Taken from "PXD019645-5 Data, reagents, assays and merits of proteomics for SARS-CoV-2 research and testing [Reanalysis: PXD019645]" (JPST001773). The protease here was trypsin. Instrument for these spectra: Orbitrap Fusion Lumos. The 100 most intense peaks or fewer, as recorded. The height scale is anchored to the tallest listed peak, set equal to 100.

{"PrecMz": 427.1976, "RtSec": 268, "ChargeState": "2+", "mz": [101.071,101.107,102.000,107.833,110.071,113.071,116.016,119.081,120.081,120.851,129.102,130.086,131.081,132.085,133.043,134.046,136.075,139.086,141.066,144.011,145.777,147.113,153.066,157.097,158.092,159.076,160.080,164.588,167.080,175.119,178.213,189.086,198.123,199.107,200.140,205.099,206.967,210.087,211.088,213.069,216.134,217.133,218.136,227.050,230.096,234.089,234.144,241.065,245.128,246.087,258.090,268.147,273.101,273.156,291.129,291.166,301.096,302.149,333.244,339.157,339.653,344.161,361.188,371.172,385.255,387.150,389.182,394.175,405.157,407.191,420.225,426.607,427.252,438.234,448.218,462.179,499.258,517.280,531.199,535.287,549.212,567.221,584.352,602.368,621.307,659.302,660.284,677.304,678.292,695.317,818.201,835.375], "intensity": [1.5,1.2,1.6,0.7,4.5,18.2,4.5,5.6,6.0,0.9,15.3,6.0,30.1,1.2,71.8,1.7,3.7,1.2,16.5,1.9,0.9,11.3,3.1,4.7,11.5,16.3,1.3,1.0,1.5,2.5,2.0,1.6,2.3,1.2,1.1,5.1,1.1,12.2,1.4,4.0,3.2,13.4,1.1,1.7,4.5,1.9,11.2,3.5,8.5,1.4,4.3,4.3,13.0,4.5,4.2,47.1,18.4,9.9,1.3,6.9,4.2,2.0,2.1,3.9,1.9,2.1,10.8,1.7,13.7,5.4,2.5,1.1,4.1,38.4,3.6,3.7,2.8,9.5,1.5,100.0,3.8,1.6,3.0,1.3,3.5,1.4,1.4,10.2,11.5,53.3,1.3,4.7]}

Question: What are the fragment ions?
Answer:
  101.107 imm. K
  120.081 imm. F
  129.102 y1-H2O
  130.086 y1-NH3
  131.081 a2
  132.085 a2 M+1
  133.043 imm. C(cam)
  134.046 imm. C(cam) M+1
  141.066 b2-H2O
  147.113 y1
  159.076 b2
  160.080 b2 M+1
  205.099 internal FG
  216.134 y2-H2O
  217.133 internal PF-CO
  218.136 internal PF-CO M+1
  230.096 internal C(+57.02)P-CO
  234.144 y2
  245.128 internal PF
  258.090 internal C(+57.02)P
  268.147 y5^2
  273.156 y3-H2O
  291.166 y3
  301.096 b3-H2O
  302.149 internal PFG
  339.157 y6-H2O^2
  389.182 internal PFGS
  405.157 internal C(+57.02)PF
  420.225 y4-H2O
  438.234 y4
  462.179 internal C(+57.02)PFG
  517.280 y5-H2O
  535.287 y5
  677.304 y6-H2O
  678.292 y6-NH3
  695.317 y6

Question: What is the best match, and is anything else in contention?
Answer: GTC(+57.02)PFGSK
Certainty: confident

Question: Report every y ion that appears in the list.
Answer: y1, y2, y3, y4, y5 and y6.